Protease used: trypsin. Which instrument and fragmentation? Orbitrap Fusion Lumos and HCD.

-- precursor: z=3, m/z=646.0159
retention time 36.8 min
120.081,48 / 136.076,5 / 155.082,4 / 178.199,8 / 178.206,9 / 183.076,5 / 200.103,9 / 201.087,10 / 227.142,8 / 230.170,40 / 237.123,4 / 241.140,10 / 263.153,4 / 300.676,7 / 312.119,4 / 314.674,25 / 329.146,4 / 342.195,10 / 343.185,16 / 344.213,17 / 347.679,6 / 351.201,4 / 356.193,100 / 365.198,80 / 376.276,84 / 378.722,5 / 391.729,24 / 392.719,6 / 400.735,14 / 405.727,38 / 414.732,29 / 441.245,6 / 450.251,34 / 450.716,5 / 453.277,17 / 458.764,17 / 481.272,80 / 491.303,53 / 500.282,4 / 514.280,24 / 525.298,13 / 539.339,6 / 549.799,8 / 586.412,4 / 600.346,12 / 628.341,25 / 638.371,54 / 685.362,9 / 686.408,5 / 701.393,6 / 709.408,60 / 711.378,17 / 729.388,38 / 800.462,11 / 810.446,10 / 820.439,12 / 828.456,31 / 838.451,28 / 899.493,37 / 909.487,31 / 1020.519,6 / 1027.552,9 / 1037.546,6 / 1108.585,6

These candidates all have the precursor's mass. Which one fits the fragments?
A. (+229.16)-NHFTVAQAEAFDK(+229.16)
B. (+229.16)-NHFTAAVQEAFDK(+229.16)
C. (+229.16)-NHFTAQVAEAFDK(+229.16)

Answer: A
The matched b and y ions number 22 for A, 13 for B and 16 for C.

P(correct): 0.99
Explained peaks:
120.081  Imm-F
183.076  internal-AE-H2O
200.103  internal-AQ
201.087  internal-AE
230.170  cleaved tag
241.140  b2(2+)
314.674  b3(2+)
329.146  internal-QAE
344.213  b1
356.193  b4-H2O(2+)
365.198  b4(2+)
376.276  y1
405.727  b5-H2O(2+)
414.732  b5(2+)
441.245  b6-H2O(2+)
450.251  b6(2+)
453.277  a2
481.272  b2
491.303  y2
514.280  b7(2+)
549.799  b8(2+)
600.346  a3
628.341  b3
638.371  y3
701.393  a4
709.408  y4
711.378  b4-H2O
729.388  b4
800.462  a5
810.446  b5-H2O
820.439  y5-H2O
828.456  b5
838.451  y5
899.493  b6
909.487  y6
1020.519  y7-NH3
1027.552  b7
1037.546  y7
1108.585  y8